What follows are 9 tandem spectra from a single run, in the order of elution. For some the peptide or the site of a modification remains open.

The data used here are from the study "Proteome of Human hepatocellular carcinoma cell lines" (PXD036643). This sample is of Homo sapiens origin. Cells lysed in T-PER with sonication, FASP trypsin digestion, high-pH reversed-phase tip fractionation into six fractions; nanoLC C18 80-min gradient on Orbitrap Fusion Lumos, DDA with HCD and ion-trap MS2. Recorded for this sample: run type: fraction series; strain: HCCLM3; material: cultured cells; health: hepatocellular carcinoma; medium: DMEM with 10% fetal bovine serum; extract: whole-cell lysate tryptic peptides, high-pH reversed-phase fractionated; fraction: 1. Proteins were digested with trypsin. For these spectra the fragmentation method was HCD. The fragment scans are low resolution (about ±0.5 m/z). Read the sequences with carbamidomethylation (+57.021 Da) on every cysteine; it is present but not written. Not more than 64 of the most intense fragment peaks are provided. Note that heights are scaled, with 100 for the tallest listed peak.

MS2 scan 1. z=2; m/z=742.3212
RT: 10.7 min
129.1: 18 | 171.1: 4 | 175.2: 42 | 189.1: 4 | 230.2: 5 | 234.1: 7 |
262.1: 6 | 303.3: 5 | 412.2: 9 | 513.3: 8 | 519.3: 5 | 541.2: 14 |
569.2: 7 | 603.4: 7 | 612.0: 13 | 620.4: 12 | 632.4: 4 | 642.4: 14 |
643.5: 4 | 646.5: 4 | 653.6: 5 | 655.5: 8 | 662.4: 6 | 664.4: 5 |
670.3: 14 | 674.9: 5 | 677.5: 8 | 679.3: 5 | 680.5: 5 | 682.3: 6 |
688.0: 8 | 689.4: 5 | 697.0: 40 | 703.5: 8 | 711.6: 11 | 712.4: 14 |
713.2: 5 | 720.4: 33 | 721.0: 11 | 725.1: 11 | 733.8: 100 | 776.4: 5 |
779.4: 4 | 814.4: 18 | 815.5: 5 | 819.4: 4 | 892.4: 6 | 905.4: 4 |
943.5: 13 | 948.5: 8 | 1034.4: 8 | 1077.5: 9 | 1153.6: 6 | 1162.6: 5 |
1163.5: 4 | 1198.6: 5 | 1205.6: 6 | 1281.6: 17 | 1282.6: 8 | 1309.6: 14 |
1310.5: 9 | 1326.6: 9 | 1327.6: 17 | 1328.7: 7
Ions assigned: y1 175.2 | a2 234.1 | b2 262.1 | y2 303.3 | a4 513.3 | b4 541.2 | y9²⁺ 612.0 | b10²⁺ 655.5 | y10²⁺ 662.4 | b5 670.3 | y5 677.5 | a6 779.4 | y6 814.4 | y6 M+1 815.5 | a7 892.4 | y7 943.5 | y8-NH3 1077.5 | y9-NH3 1205.6 | a10 1281.6 | b10 1309.6 | b10 M+1 1310.5
Ranked matches:
#1 CTKEEHLCTQR, carrying a sodium ion in place of a proton (+21.982 Da) at an undetermined site [90%]
Species: Homo sapiens

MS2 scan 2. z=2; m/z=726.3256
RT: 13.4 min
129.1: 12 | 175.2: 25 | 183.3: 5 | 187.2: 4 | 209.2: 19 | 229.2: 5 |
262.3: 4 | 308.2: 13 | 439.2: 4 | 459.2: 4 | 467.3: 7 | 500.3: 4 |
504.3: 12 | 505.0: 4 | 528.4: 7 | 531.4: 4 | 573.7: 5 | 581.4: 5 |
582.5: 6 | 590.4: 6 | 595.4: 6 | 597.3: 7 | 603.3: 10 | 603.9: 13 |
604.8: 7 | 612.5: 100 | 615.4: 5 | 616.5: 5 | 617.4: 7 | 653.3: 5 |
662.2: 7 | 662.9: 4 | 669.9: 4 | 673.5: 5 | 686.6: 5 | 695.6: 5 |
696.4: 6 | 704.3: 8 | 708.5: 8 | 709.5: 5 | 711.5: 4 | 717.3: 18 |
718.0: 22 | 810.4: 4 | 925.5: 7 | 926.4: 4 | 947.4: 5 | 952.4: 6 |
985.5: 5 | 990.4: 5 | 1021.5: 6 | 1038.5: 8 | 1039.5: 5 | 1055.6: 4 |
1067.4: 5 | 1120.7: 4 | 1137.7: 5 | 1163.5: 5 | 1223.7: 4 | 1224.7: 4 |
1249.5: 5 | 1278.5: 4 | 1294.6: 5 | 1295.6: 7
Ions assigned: y1 175.2 | b2 229.2 | y2 262.3 | a4 439.2 | b4 467.3 | y4 500.3 | b6 581.4 | y5-NH3 597.3 | y12-H2O²⁺ 603.3 | y12²⁺ 612.5 | b7-H2O 662.2 | y13²⁺ 669.9 | prec-H2O²⁺ 717.3 | a9 810.4 | b10 952.4 | y10 985.5 | y12 1223.7
Ranked matches:
#1 IDSEGGVSANHTSR with a sodium ion in place of a proton (+21.982 Da); the site is not settled [90%]
Species: Homo sapiens

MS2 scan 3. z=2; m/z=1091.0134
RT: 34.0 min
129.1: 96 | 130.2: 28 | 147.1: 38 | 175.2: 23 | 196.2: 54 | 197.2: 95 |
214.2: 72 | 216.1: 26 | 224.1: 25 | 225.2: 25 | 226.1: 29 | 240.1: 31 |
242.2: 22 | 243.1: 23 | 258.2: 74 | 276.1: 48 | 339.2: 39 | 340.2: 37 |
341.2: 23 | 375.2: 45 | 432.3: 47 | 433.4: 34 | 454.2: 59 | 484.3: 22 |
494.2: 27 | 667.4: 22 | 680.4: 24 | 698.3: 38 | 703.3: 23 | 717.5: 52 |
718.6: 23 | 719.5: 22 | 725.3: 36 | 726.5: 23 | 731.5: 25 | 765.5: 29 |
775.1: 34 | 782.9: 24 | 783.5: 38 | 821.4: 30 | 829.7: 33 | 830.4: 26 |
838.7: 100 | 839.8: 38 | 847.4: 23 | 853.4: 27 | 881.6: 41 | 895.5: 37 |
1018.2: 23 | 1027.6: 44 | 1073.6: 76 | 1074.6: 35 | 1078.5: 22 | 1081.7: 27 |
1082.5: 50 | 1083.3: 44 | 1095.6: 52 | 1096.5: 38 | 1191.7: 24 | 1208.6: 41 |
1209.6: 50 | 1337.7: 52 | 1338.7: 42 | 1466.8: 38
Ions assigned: no assignments
Ranked matches: no reliable match

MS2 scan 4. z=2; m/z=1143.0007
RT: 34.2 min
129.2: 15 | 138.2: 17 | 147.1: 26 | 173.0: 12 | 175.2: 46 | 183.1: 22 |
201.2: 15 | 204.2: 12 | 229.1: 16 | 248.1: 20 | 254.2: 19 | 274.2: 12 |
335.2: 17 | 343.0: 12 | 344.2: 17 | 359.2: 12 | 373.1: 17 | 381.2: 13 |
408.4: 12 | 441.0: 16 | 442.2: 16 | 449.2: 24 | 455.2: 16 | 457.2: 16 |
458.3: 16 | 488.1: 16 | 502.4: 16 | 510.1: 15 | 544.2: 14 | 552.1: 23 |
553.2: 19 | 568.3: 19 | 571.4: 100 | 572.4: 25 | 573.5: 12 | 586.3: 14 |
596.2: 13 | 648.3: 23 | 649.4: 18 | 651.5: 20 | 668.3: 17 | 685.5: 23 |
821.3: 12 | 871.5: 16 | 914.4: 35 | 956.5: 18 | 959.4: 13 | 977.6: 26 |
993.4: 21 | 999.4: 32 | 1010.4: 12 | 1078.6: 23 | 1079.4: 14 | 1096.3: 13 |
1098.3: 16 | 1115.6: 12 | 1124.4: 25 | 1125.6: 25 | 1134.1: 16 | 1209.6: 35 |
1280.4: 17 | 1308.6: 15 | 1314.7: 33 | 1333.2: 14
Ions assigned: y1-H2O 129.2 | y1 147.1 | a2 173.0 | b2-H2O 183.1 | b2 201.2 | y2 248.1 | b3-H2O 254.2 | y3 335.2 | y4 449.2 | a5 502.4 | y16²⁺ 821.3 | y10-H2O 959.4 | y10 977.6 | prec-H2O²⁺ 1134.1 | b11 1209.6 | b12 1308.6 | y13 1314.7
Ranked matches:
#1 LSAEENPDDSEVPSSSGINSTK with a sodium ion in place of a proton (+21.982 Da) (unlocalised) [40%]

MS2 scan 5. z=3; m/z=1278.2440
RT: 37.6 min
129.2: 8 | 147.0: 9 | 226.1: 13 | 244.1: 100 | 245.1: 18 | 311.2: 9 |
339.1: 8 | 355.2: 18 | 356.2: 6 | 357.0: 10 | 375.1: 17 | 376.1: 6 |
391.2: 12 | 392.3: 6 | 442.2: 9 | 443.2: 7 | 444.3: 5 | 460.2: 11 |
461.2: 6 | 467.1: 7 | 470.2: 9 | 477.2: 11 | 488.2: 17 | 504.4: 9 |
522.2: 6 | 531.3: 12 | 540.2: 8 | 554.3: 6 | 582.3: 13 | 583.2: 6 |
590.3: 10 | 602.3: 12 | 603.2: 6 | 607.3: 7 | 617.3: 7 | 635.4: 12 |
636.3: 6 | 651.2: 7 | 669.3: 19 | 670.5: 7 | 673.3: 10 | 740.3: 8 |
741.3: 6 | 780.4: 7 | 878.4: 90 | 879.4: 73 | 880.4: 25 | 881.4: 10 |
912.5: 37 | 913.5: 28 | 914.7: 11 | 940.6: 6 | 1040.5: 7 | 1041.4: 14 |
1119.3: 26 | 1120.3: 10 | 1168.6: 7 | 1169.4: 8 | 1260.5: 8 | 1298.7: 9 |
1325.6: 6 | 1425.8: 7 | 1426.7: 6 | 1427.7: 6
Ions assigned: no assignments
Ranked matches: unidentified

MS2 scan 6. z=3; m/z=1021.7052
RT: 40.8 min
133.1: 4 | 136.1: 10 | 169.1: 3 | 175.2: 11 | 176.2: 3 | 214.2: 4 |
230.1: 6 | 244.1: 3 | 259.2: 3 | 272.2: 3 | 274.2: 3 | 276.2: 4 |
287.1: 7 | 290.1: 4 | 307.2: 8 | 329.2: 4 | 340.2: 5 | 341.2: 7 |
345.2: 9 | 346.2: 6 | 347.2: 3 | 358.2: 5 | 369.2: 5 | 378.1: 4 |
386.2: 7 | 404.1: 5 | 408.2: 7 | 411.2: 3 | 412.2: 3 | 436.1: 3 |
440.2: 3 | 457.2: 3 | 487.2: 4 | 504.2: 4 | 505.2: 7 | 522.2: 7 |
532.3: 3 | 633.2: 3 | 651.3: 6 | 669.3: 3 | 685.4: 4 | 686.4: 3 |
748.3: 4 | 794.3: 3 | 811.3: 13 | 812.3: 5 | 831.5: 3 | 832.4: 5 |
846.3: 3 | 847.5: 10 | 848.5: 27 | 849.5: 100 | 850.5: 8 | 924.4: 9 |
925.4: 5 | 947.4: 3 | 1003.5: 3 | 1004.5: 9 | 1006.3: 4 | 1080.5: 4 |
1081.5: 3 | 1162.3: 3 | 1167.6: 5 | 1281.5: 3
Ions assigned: no assignments
Ranked matches: unknown

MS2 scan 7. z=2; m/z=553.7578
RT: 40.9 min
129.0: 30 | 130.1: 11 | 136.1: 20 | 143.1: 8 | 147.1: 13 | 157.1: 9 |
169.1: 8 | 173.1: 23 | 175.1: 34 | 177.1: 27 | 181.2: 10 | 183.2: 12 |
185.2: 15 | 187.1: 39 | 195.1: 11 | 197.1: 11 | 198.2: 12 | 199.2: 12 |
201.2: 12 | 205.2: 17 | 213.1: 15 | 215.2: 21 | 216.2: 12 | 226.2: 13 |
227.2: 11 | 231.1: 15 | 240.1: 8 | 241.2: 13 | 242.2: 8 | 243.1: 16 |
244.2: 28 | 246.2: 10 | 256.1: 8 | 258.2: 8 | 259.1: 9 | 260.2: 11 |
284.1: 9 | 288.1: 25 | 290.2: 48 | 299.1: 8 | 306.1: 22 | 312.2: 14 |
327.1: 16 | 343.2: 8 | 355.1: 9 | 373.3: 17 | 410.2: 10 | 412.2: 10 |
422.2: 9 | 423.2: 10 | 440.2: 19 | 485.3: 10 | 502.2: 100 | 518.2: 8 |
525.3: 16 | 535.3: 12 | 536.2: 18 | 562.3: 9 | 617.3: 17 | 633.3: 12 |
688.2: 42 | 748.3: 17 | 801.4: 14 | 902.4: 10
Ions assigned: y1-H2O 157.1 | y1 175.1 | a2 177.1 | b2-H2O 187.1 | b2 205.2 | b3-H2O 288.1 | y2 290.2 | b3 306.1 | y4 502.2 | y9²⁺ 525.3 | y5 617.3 | y6 688.2 | y7 801.4 | y8 902.4
Ranked matches:
#1 GFTIADPDDR [99%]
Matched intensity: 40% | Bond coverage: 8 of 9 | Species: Homo sapiens | Specificity: one end was not made by the enzyme

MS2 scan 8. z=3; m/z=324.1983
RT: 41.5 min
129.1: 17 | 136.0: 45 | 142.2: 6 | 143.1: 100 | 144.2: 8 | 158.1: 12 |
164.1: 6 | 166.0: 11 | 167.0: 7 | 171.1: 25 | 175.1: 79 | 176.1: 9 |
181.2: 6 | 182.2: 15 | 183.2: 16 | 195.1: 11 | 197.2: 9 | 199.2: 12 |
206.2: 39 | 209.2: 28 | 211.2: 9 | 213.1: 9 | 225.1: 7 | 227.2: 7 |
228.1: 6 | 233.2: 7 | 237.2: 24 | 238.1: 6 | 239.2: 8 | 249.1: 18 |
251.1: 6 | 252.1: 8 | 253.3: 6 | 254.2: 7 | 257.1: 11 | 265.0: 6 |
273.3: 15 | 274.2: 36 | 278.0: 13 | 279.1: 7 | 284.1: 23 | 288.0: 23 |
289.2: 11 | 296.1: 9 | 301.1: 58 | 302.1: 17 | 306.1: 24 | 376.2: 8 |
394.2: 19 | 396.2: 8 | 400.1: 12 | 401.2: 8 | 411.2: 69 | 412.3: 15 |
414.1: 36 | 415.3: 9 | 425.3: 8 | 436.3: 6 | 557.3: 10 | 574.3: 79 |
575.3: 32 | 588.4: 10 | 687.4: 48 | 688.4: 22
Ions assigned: imm(Y) 136.0 | a2 143.1 | y1-NH3 158.1 | b2 171.1 | y1 175.1 | b4²⁺ 199.2 | y3²⁺ 206.2 | y2-NH3 257.1 | y2 274.2 | b3 284.1 | y4²⁺ 288.0 | y3 411.2 | y3 M+1 412.3 | y4-NH3 557.3 | y4 574.3 | y4 M+1 575.3 | y5 687.4 | y5 M+1 688.4
Ranked matches:
#1 LGLLYHVR [99%]
Matched intensity: 55% | Bond coverage: 6 of 7 | Species: Homo sapiens | Specificity: one end was not made by the enzyme

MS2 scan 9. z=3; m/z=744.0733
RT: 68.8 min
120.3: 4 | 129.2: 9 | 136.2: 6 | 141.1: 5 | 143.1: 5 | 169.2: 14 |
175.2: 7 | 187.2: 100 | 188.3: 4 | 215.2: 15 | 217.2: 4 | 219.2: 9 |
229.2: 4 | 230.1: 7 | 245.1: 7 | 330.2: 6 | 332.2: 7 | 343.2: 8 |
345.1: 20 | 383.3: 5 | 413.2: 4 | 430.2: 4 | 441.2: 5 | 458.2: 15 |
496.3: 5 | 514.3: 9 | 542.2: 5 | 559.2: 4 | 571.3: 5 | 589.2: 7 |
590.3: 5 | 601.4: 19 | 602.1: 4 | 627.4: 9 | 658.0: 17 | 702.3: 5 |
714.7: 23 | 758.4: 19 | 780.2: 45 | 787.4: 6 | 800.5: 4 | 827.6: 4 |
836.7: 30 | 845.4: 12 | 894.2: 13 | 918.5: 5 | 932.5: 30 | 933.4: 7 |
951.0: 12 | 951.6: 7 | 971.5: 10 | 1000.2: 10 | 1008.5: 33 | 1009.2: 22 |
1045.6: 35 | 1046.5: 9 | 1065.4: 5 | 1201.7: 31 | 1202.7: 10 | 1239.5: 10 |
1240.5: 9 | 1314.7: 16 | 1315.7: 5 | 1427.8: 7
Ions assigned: y1 175.2 | a2 219.2 | b2-H2O 229.2 | y12³⁺ 458.2 | y4-H2O 496.3 | y4 514.3 | y5 601.4 | b7 758.4 | y7 787.4 | y8 918.5
Ranked matches:
#1 FVEGLIVTLSPRMADSEIPR [25%]